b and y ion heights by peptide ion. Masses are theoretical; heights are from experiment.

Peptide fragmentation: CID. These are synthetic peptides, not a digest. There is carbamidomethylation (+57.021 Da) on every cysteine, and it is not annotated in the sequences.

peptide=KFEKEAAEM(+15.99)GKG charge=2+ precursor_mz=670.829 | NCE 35
```
204.134 [0.017] (y2)
261.156 [0.038] (y3)
276.171 [0.058] (b2)
402.716 [0.001] (b7^2+)
405.213 [0.096] (b3)
408.191 [0.132] (y4)
467.237 [0.003] (b8^2+)
468.726 [0.083] (y9^2+)
533.248 [0.178] (y10^2+)
533.308 [0.178] (b4)
537.234 [0.122] (y5)
540.755 [0.022] (b9^2+)
569.266 [0.048] (b10^2+)
606.782 [0.717] (y11^2+)
608.271 [0.196] (y6)
633.313 [1.000] (b11^2+)
662.351 [0.627] (b5)
679.308 [0.120] (y7)
733.388 [0.089] (b6)
804.425 [0.165] (b7)
808.351 [0.218] (y8)
933.468 [0.258] (b8)
936.445 [0.193] (y9)
1065.488 [0.160] (y10)
1080.503 [0.104] (b9)
1137.525 [0.117] (b10)
1212.557 [0.157] (y11)
```

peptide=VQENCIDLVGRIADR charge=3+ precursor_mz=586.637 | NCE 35
```
175.119 [0.008] (y1)
228.134 [0.052] (b2)
290.146 [0.001] (y2)
315.688 [0.001] (y5^2+)
344.198 [0.015] (y6^2+)
357.177 [0.015] (b3)
361.183 [0.004] (y3)
393.733 [0.009] (y7^2+)
450.275 [0.037] (y8^2+)
471.220 [0.013] (b4)
474.267 [0.004] (y4)
507.788 [0.031] (y9^2+)
564.330 [0.035] (y10^2+)
631.250 [0.005] (b5)
642.822 [0.004] (b11^2+)
644.346 [0.034] (y11^2+)
687.390 [0.001] (y6)
699.364 [0.001] (b12^2+)
701.367 [0.162] (y12^2+)
734.882 [0.001] (b13^2+)
744.334 [0.002] (b6)
765.888 [1.000] (y13^2+)
786.458 [0.005] (y7)
792.396 [0.028] (b14^2+)
829.918 [0.038] (y14^2+)
859.361 [0.004] (b7)
899.542 [0.001] (y8)
972.445 [0.004] (b8)
1071.514 [0.001] (b9)
1128.535 [0.001] (b10)
```

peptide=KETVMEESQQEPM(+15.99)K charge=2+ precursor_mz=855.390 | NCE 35
```
258.145 [0.073] (b2)
294.148 [0.031] (y2)
359.193 [0.026] (b3)
391.201 [0.452] (y3)
424.197 [0.003] (b7^2+)
458.261 [0.083] (b4)
520.244 [0.123] (y4)
561.243 [0.015] (y9^2+)
589.301 [0.093] (b5)
648.302 [0.080] (y5)
660.293 [0.012] (b11^2+)
676.297 [0.015] (y11^2+)
718.344 [0.189] (b6)
726.821 [0.010] (y12^2+)
776.361 [0.108] (y6)
782.337 [0.052] (b13^2+)
791.342 [0.071] (y13^2+)
847.387 [0.169] (b7)
863.393 [0.109] (y7)
934.419 [0.088] (b8)
992.435 [0.356] (y8)
1062.477 [0.164] (b9)
1121.478 [0.365] (y9)
1190.536 [0.201] (b10)
1252.518 [0.477] (y10)
1319.578 [1.000] (b11)
1351.587 [0.097] (y11)
1416.631 [0.016] (b12)
1452.635 [0.153] (y12)
1563.667 [0.048] (b13)
1581.677 [0.128] (y13)
```

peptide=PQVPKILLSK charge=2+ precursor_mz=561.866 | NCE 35
```
226.119 [0.413] (b2)
234.145 [0.045] (y2)
287.202 [0.001] (y5^2+)
325.187 [0.310] (b3)
347.229 [0.029] (y3)
351.250 [0.001] (y6^2+)
399.776 [0.007] (y7^2+)
422.240 [0.005] (b4)
445.297 [0.007] (b8^2+)
449.310 [0.022] (y8^2+)
460.313 [0.042] (y4)
488.813 [0.049] (b9^2+)
513.340 [0.057] (y9^2+)
550.335 [0.009] (b5)
573.397 [0.023] (y5)
663.419 [0.029] (b6)
701.492 [0.016] (y6)
776.503 [0.048] (b7)
798.545 [1.000] (y7)
889.587 [0.110] (b8)
897.613 [0.415] (y8)
976.619 [0.062] (b9)
1025.672 [0.026] (y9)
```